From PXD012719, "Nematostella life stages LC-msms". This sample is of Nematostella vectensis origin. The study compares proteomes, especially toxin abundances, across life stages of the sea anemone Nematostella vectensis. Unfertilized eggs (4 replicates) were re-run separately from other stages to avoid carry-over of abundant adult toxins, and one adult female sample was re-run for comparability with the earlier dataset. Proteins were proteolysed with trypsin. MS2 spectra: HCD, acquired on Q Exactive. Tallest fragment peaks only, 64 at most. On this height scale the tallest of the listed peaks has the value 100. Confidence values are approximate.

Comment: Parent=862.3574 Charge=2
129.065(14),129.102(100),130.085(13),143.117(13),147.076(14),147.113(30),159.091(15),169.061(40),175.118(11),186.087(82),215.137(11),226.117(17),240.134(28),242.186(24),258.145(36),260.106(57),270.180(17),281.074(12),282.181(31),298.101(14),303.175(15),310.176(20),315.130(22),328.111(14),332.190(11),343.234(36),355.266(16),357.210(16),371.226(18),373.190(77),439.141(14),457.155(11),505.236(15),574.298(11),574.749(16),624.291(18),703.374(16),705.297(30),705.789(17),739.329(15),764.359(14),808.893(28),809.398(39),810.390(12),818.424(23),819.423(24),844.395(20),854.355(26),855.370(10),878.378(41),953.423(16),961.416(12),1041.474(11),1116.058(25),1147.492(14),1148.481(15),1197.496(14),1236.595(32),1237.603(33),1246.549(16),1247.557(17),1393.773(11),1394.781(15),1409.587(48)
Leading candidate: GQEPDDEVDNWEYK [firm]
Mods: none
Theoretical neutral mass: 1722.7009 Da
Mass error: -0.4 ppm
Cleavages seen: 5 of 13
Protein: Uncharacterized protein (NEMVEDRAFT_v1g197490, A7RI76)
Species: Nematostella vectensis
Observed mass: 1722.700 Da
Annotated peaks:
* 129.102 = y1-H2O
* 130.085 = y1-NH3
* 147.113 = y1
* 159.091 = imm W
* 169.061 = b2-NH3
* 186.087 = b2
* 298.101 = b3-NH3
* 310.176 = y2
* 315.130 = b3
* 457.155 = int(EPDD)
* 705.297 = y11 2+
* 1197.496 = y9
* 1409.587 = y11